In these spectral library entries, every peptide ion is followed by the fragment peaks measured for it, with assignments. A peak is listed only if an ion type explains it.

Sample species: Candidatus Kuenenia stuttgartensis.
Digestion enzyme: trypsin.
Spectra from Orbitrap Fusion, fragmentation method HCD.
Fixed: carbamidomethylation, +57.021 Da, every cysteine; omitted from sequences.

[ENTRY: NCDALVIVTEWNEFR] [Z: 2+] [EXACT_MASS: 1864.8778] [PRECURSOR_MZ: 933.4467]
# mass,I(rel),annotation
175.120,63,y1
247.087,36,a2
258.056,33,b2-NH3
275.082,307,b2
276.066,42,int(CD)
300.157,48,int(DAL)
322.189,112,y2
347.104,116,int(CDA)
373.083,60,b3-NH3
390.110,326,b3
399.226,36,int(DALV)
433.152,34,a4
444.121,130,b4-NH3
460.189,67,int(CDAL)
461.147,495,b4
546.237,103,a5
557.205,116,b5-NH3
565.278,61,y4
574.232,301,b5
645.306,49,a6
656.274,96,b6-NH3
673.301,192,b6
751.357,210,y5
786.386,53,b7
880.400,155,y6
981.448,512,y7
1080.517,660,y8
1176.585,26,y9-NH3
1193.601,1000,y9
1292.670,567,y10
1405.755,200,y11
1476.791,86,y12
1591.819,81,y13
1592.822,91,y13 M+1
Assignment confidence: secure

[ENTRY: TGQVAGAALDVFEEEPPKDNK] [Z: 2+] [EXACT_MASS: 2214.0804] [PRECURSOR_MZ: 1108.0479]
# mass,I(rel),annotation
159.077,41,b2
261.157,131,y2
287.136,425,b3
323.209,75,int(PPK)
358.173,80,y3-H2O
358.210,70,a4
376.185,60,y3
386.205,173,b4
438.237,46,int(PPKD)
439.232,54,b5-H2O
457.243,101,b5
496.255,44,b6-H2O
567.292,64,b7-H2O
585.302,102,b7
601.333,98,y5
638.329,92,b8-H2O
656.339,159,b8
680.377,59,y6-H2O
681.355,45,y6-NH3
698.387,1000,y6
751.414,42,b9-H2O
769.425,66,b9
809.419,79,y7-H2O
827.429,71,y7
884.452,79,b10
915.451,39,y17(2+)
956.474,76,y8
983.520,52,b11
1085.516,100,y9
1099.544,63,prec-NH3(2+)
1232.585,170,y10
1331.654,119,y11
1446.681,164,y12
1559.766,123,y13
1630.804,164,y14
1758.859,137,y16
1829.900,88,y17
1830.903,122,y17 M+1
Assignment confidence: secure

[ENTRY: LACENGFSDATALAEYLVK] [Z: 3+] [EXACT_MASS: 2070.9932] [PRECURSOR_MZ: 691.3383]
# mass,I(rel),annotation
120.081,539,immonium F
129.103,80,y1-H2O
133.044,117,immonium C(cam)
136.077,153,immonium Y
145.098,97,int(AT-CO)
147.114,222,y1
155.082,74,int(AT-H2O)
157.134,255,a2
173.093,104,int(AT)
185.130,240,b2
203.068,88,int(SD)
246.183,213,y2
290.082,105,int(CE)
314.173,90,int(LAE)
345.161,113,b3
359.267,151,y3
364.152,195,int(AEY)
404.126,82,int(CEN)
406.199,84,int(EYL)
477.236,211,int(LAEY)
522.332,239,y4
588.248,85,b5
628.243,90,b6-NH3
645.269,167,b6
651.375,347,y5
722.412,1000,y6
775.310,77,b7-NH3
792.339,113,b7
835.497,803,y7
906.534,454,y8
994.398,260,b9
1007.581,288,y9
1148.471,138,b11-H2O
1237.521,84,b12
1262.671,83,y12-H2O
Assignment confidence: secure

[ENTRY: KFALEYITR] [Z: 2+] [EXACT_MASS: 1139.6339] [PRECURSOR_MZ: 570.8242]
# mass,I(rel),annotation
120.082,62,immonium F
136.077,20,immonium Y
175.120,72,y1
185.130,13,int(AL)
187.145,31,int(IT-CO)
191.119,13,int(FA-CO)
215.140,16,int(IT)
219.114,23,int(FA)
243.135,12,int(LE)
248.177,20,a2
258.162,51,b2-H2O
259.146,36,b2-NH3
276.172,65,b2
314.173,17,int(ALE)
319.215,14,a3
329.199,29,b3-H2O
330.183,34,b3-NH3
347.210,36,b3
372.226,11,y3-NH3
389.253,32,y3
406.199,13,int(LEY)
432.299,28,a4
460.295,27,b4
461.242,10,int(FALE)
477.237,22,int(ALEY)
535.291,14,y4-NH3
552.318,205,y4
561.822,24,prec-H2O(2+)
562.314,87,prec-NH3(2+)
589.338,17,b5
663.350,13,y5-H2O
681.361,254,y5
752.402,11,b6
794.446,302,y6
847.473,12,b7-H2O
865.483,1000,b7
994.542,11,y8-H2O
1012.552,876,y8
Assignment confidence: secure